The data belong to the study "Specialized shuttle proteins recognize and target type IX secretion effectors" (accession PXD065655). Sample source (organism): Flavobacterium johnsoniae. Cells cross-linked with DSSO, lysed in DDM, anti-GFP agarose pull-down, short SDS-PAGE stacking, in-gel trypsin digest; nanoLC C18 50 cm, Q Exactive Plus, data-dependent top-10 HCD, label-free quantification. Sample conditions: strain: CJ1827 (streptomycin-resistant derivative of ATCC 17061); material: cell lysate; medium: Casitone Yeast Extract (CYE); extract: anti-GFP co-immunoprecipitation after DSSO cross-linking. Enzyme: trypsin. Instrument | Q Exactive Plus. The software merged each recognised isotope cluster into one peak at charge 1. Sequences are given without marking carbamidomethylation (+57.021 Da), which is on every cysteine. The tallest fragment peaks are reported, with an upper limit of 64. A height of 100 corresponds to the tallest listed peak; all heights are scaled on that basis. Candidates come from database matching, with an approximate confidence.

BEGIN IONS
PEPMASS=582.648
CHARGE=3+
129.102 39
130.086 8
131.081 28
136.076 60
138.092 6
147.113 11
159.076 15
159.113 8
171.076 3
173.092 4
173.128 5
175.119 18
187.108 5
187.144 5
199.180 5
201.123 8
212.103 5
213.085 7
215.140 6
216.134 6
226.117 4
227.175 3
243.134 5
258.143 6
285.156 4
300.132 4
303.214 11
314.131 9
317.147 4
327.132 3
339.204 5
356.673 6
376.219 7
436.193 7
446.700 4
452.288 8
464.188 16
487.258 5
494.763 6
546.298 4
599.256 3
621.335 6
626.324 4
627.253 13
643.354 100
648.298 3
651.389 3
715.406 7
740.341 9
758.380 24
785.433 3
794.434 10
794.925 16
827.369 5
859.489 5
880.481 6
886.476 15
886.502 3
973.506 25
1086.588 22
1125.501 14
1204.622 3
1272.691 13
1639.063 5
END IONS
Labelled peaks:
129.102	y1-H2O
131.081	a2
159.076	b2
147.113	y1
794.434	y14²⁺
130.086	y1-NH3
376.219	y3
715.406	y12²⁺
138.092	y2²⁺
258.143	y2-NH3
859.489	y7
317.147	b4
785.433	y14-H2O²⁺
ID: SAGTEAEKIEQIITQK (prob. 90%)
PTMs: none; Formula: C74H128N20O28; Monoisotopic mass: 1744.9207 Da; Intensity explained: 21%; Bond coverage: 6 of 15; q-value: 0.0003; From protein: Starch-binding associating with outer membrane (SAMN05444388_12127, A0A1M5VYZ5); Position in protein: 414-429; Protein's organism: Flavobacterium johnsoniae